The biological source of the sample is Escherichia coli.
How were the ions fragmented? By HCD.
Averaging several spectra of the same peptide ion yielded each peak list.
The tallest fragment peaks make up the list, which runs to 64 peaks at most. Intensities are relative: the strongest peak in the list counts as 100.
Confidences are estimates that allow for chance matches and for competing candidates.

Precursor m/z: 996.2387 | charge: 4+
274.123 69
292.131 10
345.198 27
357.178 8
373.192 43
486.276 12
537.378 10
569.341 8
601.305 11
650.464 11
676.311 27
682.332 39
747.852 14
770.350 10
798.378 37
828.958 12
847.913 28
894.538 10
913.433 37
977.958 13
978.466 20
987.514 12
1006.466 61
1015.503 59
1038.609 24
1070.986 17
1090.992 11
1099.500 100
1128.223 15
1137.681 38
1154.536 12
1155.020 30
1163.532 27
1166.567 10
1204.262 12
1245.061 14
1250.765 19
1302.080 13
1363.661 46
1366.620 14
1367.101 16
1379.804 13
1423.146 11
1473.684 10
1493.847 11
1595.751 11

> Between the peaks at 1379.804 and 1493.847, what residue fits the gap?
Peak-to-peak difference 114.043; matches asparagine (N), residue mass 114.043.

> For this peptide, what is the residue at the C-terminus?
The residue is arginine (R).

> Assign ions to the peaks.
676.311 y6
1015.503 y9
1363.661 y12
682.332 y12(2+)
747.852 y13(2+)
1595.751 y14
798.378 y14(2+)
847.913 y15(2+)
913.433 y16(2+)
977.958 y17(2+)
1006.466 y18(2+)
1070.986 y19(2+)
1099.500 y20(2+)
1163.532 y21(2+)
1245.061 y22(2+)
1302.080 y23(2+)
1423.146 y25(2+)
274.123 b3
373.192 b4
486.276 b5
601.305 b6
1038.609 b10
1137.681 b11
569.341 b11(2+)
1250.765 b12
1379.804 b13
1493.847 b14
828.958 b15(2+)
1090.992 y20-17(2+)
1155.020 y21-17(2+)
345.198 a4
292.131 int YQ
357.178 int IEN
537.378 int PVKLV
650.464 int PVKLVI
978.466 y17(2+)+i

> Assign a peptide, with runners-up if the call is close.
AMAVIDPVKLVIENYQGEGEMVTMPNHPNKPEMGSR (confidence 99%)

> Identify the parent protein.
Glutamine--tRNA ligase (glnS, P00962), residues 343 to 378.

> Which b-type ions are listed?
b3, b4, b5, b6, b10, b11, b12, b13, b14 and b15.